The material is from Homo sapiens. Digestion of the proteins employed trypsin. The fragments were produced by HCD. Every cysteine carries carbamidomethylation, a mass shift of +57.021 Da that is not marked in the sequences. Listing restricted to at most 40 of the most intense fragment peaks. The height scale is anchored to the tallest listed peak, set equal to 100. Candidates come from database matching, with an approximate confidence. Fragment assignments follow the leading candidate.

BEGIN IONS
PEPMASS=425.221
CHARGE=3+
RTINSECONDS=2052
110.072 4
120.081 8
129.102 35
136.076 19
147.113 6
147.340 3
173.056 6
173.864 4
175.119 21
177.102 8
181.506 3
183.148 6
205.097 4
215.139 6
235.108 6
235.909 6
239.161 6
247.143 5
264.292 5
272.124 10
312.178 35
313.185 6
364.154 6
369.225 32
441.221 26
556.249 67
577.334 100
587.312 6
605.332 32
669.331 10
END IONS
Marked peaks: y1 = 175.119, y2 = 312.178, y3 = 441.221, y4 = 556.249, y5 = 669.331, b5 = 605.332, b5-H2O = 587.312, a5 = 577.334, YA internal = 235.108, immonium H = 110.072, immonium Y = 136.076
Putative IDs:
1. KYAELLDEHR: secure
Mods: none
Elemental formula: C56H88N16O18
Calculated monoisotopic mass: 1272.6463 Da
Matched intensity: 66%
Backbone bonds with an ion: 5 of 9
From protein: Beta-taxilin (TXLNB, Q8N3L3)
Protein positions: 168-177